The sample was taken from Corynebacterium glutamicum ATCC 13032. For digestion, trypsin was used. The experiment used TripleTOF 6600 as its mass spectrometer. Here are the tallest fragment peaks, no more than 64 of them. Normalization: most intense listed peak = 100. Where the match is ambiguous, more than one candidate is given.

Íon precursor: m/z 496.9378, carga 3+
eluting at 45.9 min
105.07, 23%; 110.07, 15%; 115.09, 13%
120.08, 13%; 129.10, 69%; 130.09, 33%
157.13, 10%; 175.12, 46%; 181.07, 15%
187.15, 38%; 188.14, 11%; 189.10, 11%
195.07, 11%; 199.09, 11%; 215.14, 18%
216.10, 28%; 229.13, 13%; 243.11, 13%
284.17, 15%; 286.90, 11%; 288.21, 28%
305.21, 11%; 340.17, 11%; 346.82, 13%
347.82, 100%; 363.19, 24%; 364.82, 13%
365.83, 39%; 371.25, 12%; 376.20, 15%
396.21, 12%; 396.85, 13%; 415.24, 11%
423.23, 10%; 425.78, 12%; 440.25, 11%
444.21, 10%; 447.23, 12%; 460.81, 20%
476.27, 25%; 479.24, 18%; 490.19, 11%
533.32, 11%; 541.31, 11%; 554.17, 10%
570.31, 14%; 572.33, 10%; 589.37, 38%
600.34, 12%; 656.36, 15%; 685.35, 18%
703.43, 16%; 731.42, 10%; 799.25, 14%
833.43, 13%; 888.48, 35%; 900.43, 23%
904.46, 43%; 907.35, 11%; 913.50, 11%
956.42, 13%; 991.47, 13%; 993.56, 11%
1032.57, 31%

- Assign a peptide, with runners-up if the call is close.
  SQIQKAEDLISTR, confident, 99%

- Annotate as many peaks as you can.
  - 175.12: y(1)
- 216.10: b(2)
- 284.17: b(5)-H2O 2+
- 363.19: y(3)
- 444.21: int(KAED)
- 476.27: y(4)
- 572.33: y(5)-NH3
- 589.37: y(5)
- 656.36: b(6)
- 833.43: y(7)
- 900.43: b(8)
- 904.46: y(8)
- 1032.57: y(9)

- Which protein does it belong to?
  Chromosome segregation ATPases (Cgl2275, Q8NNC9), residues 549 to 561.

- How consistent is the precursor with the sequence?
  The m/z calculates to 496.9387, so the error is -1.9 ppm.

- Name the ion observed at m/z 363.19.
  The peak at m/z 363.19 belongs to y(3), i.e. the last 3 residues (STR), charge 1+.